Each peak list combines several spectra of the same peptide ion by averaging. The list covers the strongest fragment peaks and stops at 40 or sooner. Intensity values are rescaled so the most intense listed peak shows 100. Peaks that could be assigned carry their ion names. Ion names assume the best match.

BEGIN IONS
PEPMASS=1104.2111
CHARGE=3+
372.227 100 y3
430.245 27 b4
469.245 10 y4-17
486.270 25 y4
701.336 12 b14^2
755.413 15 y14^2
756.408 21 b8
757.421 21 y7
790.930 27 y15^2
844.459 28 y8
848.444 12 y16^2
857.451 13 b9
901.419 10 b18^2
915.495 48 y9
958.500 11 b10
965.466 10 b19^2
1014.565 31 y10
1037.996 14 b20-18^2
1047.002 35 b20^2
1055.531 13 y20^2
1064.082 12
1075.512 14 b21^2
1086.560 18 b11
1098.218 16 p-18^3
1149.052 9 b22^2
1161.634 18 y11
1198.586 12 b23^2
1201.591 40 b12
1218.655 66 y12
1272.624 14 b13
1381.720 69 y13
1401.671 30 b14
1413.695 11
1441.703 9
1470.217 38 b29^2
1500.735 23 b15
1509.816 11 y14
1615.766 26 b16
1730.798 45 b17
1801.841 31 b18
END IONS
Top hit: SSRVPTGATTQDAEVDDAKYGFVASGTLNPQK
P(correct): 0.99
Lower-ranked matches: none
PTMs: none | Formula: C141H224N40O52 | Calculated mass: 3309.6113 Da | Bonds covered: 21 of 31 | Source protein: L-asparaginase 2 (ansB, P00805) | Location: 292-323 | Residues whose order the peaks leave open: S1-V4, P5-A8, G26-L28, P30-K32

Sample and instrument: This sample is of Escherichia coli origin. Which fragmentation method? HCD.